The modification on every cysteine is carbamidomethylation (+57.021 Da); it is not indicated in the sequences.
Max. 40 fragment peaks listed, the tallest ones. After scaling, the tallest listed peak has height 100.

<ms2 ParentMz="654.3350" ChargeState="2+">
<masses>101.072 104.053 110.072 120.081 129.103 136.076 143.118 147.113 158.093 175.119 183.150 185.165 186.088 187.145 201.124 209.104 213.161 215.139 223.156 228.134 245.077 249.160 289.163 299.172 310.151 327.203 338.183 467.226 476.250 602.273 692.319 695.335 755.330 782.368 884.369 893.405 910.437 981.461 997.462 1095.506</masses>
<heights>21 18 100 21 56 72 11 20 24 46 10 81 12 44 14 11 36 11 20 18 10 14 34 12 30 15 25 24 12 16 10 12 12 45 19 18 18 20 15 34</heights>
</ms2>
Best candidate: VLNAQSLDEYR (prob. 0.99)
Share of listed intensity explained: 54%; Bond coverage: 8 of 10; Source protein: Mitochondrial intermediate peptidase (oct-1, Q7SDD5); Protein's organism: Neurospora crassa; Observed mass: 1306.655 Da; Order taken from the database: V1-L2, L7-D8
Peak annotations: [(185.165, "a2"), (136.076, "imm. Y"), (175.119, "y1"), (782.368, "y6"), (213.161, "b2"), (1095.506, "y9"), (338.183, "y2"), (467.226, "y3"), (158.093, "y1-17"), (101.072, "imm. Q"), (981.461, "y8"), (893.405, "y7-17"), (910.437, "y7"), (228.134, "internal LN"), (327.203, "b3"), (201.124, "internal SL"), (695.335, "y5"), (299.172, "internal LNA"), (186.088, "internal NA"), (245.077, "internal DE")]

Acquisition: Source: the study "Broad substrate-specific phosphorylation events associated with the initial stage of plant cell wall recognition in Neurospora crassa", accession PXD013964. The sample comes from Neurospora crassa. Sample conditions: strain: FGSC 2489; genotype: wild type; medium: Vogel's salts, pre-grown on 2% sucrose; treatment: D-galacturonic acid + L-rhamnose; dose: 1 mM each; time: 2 minute. Proteins were subjected to digestion with trypsin. The measurements were made on Q Exactive.